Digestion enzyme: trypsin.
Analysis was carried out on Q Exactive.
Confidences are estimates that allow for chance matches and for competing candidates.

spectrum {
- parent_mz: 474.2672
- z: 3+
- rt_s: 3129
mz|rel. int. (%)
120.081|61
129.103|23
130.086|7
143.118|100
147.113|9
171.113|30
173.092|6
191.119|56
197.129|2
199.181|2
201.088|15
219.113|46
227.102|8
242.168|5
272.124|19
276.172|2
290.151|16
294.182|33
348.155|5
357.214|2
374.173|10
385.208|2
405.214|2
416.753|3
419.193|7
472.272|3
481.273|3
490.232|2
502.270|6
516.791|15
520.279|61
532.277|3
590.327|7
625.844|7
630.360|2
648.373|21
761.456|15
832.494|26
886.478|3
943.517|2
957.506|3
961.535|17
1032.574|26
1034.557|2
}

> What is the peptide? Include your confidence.
AVAFAEALKPEFK (prob. 0.99)

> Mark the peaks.
120.081: imm F, 129.103: y1-18, 130.086: y1-17, 143.118: a2, 147.113: y1, 171.113: b2, 173.092: int AE-28, 191.119: int AF-28, 201.088: int AE, 219.113: int AF, 227.102: int PE, 272.124: int AEA, 276.172: y2-18, 290.151: int AFA, 294.182: y2, 348.155: int FAE, 374.173: int PEF, 385.208: int AEAL, 405.214: y3-18, 416.753: y7^2+, 419.193: int AFAE, 472.272: y8-18^2+, 481.273: y8^2+, 502.270: y4-18, 516.791: y9^2+, 520.279: y4, 590.327: y10^2+, 625.844: y11^2+, 630.360: y5-18, 648.373: y5, 761.456: y6, 832.494: y7, 961.535: y8, 1032.574: y9

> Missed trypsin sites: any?
None were missed.

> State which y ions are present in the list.
y1, y2, y4, y5, y6, y7, y8, y9, y10 and y11.

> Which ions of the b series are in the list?
b2.